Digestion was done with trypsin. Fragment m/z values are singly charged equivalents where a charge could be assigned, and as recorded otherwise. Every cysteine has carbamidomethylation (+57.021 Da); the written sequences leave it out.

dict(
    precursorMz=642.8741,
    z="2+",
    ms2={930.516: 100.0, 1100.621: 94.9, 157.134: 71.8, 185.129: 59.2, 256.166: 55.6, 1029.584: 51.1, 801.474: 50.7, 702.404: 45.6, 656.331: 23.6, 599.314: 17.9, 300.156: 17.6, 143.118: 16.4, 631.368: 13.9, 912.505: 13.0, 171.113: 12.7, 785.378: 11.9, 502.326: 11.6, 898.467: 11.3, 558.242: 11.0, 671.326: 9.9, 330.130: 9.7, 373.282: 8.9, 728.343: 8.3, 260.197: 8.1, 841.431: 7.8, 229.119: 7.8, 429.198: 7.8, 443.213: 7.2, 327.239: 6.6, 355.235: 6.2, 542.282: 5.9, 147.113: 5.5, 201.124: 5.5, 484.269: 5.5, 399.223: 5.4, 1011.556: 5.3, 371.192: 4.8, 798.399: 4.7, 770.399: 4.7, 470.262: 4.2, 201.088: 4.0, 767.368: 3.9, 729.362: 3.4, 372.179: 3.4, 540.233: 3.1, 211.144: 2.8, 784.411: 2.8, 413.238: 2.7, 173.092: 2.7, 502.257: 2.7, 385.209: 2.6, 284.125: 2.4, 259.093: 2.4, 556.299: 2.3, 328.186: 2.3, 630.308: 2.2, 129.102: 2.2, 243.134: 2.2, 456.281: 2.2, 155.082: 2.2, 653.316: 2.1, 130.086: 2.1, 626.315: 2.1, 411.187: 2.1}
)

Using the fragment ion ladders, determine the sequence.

Precursor m/z 642.8741 at 2+ works out to 1283.734 Da neutral mass.

y ions in order from the C-terminus, measured from water plus a proton (19.018):
y1 147.113: +128.095 = K
y2 260.197: +113.084 = L/I
y3 373.282: +113.085 = L/I
y4 502.326: +129.044 = E
y5 631.368: +129.042 = E
y6 702.404: +71.036 = A
y7 801.474: +99.070 = V
y8 930.516: +129.042 = E
y9 1029.584: +99.068 = V
y10 1100.621: +71.037 = A
From the last y ion to the whole peptide (MH+): 184.12 = a gap, perhaps A + L/I

Series: b; read from: N-terminus; start: a proton (1.007):
b2 185.129: +184.122 = a gap, perhaps A + L/I
b3 256.166: +71.037 = A
b4 355.235: +99.069 = V

What the steps support is [gap 184.122]AVEVAEELLK; they leave the rest open. Leu and Ile weigh the same, so both are written L.

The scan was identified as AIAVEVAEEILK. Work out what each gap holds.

- AI: calculated 184.121, observed 184.122
Peptide mass: 1283.734 Da (calculated).

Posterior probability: 0.99
Annotated peaks: 930.516: y8, 1100.621: y10, 157.134: a2, 185.129: b2, 256.166: b3, 1029.584: y9, 801.474: y7, 702.404: y6, 300.156: int AVE, 143.118: int AV-CO, 631.368: y5, 912.505: y8-H2O, 171.113: int AV, 502.326: y4, 330.130: int AEE, 373.282: y3, 260.197: y2, 229.119: int VE, 429.198: int EVAE, 443.213: int AEEI, 327.239: a4, 355.235: b4, 147.113: y1, 201.124: int VE-CO, 399.223: int AVEV, 201.088: int AE, 372.179: int EEI, 413.238: int IAVE, 173.092: int AE-CO, 259.093: int EE, 328.186: int VEV, 129.102: y1-H2O, 243.134: int EI, 130.086: y1-NH3